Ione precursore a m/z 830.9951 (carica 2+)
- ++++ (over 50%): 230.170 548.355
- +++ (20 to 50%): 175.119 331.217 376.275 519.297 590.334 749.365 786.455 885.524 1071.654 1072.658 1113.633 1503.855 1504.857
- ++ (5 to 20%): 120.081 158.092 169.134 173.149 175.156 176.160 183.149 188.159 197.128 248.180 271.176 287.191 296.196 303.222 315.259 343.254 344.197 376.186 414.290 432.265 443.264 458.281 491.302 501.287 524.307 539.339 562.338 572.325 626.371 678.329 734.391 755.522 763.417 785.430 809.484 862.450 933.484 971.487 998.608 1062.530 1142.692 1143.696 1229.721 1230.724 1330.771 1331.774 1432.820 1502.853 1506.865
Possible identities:
1. (tmt)-TTSAPVVIDFLIR - confident, 99%
Modified residues: a TMT 6/10/11-plex tag on the N-terminus
Molecular formula: C74[13C]4H130N17[15N]O21
Calculated monoisotopic mass: 1659.9762 Da
Mass error: -0.4 ppm
Bond coverage: 9 of 12
Observed mass: 1659.976 Da
Order not fixed by the main ion series: P5-V6, F10-I12
What each peak is:
| m/z | ion |
|---|---|
| 120.08 | immonium F |
| 158.09 | y1-NH3 |
| 169.13 | internal PV-CO |
| 175.12 | y1 |
| 197.13 | internal PV |
| 230.17 | whole tag |
| 271.18 | y2-NH3 |
| 296.20 | internal PVV |
| 303.22 | a1 |
| 331.22 | b1 |
| 376.19 | internal IDF |
| 432.27 | b2 |
| 491.30 | a3 |
| 501.29 | b3-H2O |
| 519.30 | b3 |
| 524.31 | internal PVVID |
| 548.36 | y4 |
| 562.34 | a4 |
| 572.33 | b4-H2O |
| 590.33 | b4 |
| 786.46 | b6 |
| 885.52 | b7 |
| 998.61 | b8 |
| 1071.65 | y9 |
| 1072.66 | y9 13C |
| 1113.63 | b9 |
| 1142.69 | y10 |
| 1229.72 | y11 |
| 1330.77 | y12 |

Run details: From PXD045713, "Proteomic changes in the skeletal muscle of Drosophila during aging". The analysed material came from Drosophila melanogaster. The study asks how the skeletal muscle proteome of Drosophila changes with age, as part of work on the ubiquitin-conjugating enzyme UBE2D/eff in proteostasis. Thoraces from young (1-week) and old (8-week) male w1118 flies (5 biological replicates each) were TMT-labelled, pooled and fractionated, so every run holds all samples. Sample conditions: run type: fraction series; strain: w1118; material: thorax (skeletal muscle), male; mixed conditions: age 1 week and 8 weeks; fraction: 6. Protease for the digest: trypsin. The mass spectrometer used was Orbitrap Fusion, with HCD as the fragmentation method.